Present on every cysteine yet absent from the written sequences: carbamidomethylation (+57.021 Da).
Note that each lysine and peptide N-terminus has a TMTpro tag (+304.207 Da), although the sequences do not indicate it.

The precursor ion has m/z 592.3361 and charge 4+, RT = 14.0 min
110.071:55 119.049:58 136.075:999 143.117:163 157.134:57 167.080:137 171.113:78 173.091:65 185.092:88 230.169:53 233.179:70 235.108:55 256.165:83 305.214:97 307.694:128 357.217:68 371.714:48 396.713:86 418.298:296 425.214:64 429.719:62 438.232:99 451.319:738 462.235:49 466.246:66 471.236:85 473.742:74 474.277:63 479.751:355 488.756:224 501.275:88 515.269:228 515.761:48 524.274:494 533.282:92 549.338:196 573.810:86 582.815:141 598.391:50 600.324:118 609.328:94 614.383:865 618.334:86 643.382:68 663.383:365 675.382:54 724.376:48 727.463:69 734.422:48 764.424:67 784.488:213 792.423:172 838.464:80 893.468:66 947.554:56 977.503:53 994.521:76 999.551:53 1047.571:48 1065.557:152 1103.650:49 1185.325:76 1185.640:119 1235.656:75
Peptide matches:
#1 LMNETTAVALAYGIYK	0.99
Mods: only the fixed ones
Chemical formula: C96[13C]14H178N20[15N]4O30S
Monoisotopic mass: 2365.3213 Da
Matched intensity: 57%
Residues the ladder does not order: V8-A9, L10-A11
Fragment matches: {"136.075": "Y immonium", "143.117": "int AV-CO", "171.113": "int AV", "173.091": "int TA", "235.108": "int AY", "256.165": "int ALA", "305.214": "intact tag", "307.694": "y2++", "418.298": "b1", "451.319": "y1", "474.277": "y5++", "549.338": "b2", "614.383": "y2", "663.383": "b3", "727.463": "y3", "764.424": "a4", "784.488": "y4", "792.423": "b4", "893.468": "b5", "947.554": "y5", "977.503": "b6-NH3", "994.521": "b6", "1065.557": "b7", "1235.656": "b9"}

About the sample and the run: Species: Homo sapiens. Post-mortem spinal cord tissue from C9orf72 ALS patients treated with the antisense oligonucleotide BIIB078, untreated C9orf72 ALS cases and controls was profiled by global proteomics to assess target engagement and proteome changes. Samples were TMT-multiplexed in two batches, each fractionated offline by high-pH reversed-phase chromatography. The sample: run type: fraction series; material: spinal cord tissue; extract: high-pH reversed-phase peptide fraction; fraction: 25. The enzyme used for digestion was trypsin. Instrument: Orbitrap Astral (fragmentation by HCD).